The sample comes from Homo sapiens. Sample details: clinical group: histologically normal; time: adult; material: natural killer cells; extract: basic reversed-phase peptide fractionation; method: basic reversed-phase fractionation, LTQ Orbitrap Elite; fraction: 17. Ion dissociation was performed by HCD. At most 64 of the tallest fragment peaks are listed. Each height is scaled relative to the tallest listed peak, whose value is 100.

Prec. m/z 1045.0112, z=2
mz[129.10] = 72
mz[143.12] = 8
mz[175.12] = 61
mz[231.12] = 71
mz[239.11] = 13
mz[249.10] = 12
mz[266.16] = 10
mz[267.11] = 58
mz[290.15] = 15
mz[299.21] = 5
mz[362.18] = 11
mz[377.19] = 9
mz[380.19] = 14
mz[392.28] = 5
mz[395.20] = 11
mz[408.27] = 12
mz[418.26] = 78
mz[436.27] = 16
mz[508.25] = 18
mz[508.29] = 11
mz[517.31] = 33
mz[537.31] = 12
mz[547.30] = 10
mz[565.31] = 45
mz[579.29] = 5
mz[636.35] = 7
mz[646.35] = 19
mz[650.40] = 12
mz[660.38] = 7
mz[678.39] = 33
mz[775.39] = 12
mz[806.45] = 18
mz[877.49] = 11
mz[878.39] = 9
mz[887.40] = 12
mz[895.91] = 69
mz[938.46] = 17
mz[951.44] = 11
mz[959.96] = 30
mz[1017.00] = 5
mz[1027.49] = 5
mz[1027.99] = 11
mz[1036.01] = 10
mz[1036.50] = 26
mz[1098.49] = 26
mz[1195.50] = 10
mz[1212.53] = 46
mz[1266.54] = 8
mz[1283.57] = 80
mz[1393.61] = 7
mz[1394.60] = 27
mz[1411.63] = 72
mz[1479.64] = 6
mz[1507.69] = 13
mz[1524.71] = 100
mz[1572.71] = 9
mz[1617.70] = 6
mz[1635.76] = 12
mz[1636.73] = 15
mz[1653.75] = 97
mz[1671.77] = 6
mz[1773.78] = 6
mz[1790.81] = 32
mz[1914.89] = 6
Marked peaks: y1 at 175.12 | y2 at 290.15 | y4 at 517.31 | y5 at 646.35 | y6 at 775.39 | y7 at 938.46 | y8 at 1098.49 | y9 at 1212.53 | y10 at 1283.57 | y11 at 1411.63 | y12 at 1524.71 | y13 at 1653.75 | y14 at 1790.81 | y14++ at 895.91 | y15++ at 959.96 | b3 at 299.21 | b4 at 436.27 | b5 at 565.31 | b6 at 678.39 | b7 at 806.45 | b8 at 877.49 | b13 at 1572.71 | b14 at 1671.77 | b16 at 1914.89 | y9-NH3 at 1195.50 | y10-NH3 at 1266.54 | y11-H2O at 1393.61 | y11-NH3 at 1394.60 | y12-NH3 at 1507.69 | y13-H2O at 1635.76 | y13-NH3 at 1636.73 | y14-NH3 at 1773.78 | y14-NH3++ at 887.40 | y15-NH3++ at 951.44 | b4-H2O at 418.26 | b5-H2O at 547.30 | b6-H2O at 660.38 | a2 at 143.12 | a4 at 408.27 | a5 at 537.31 | a6 at 650.40 | prec-H2O++ at 1036.01 | prec-NH3++ at 1036.50 | int(HE-CO) at 239.11 | int(HE-H2O) at 249.10 | int(KH) at 266.16 | int(HE) at 267.11 | int(HEL-H2O) at 362.18 | int(KHE-H2O) at 377.19 | int(HEL) at 380.19 | int(KHE) at 395.20 | int(HELQ) at 508.25 | int(IKHE) at 508.29
Proposed sequence: GIKHELQANC(+57.02)YEEVKDR
Estimated probability: 0.99
Not ruled out: none found
Modifications: carbamidomethylation on C10; Calculated monoisotopic mass: 2088.0058 Da; Mass error: +1.0 ppm; Intensity explained: 87%; Bonds covered: 15 of 16; Measured neutral mass: 2088.008 Da; Stretches of unproven order: G1-I2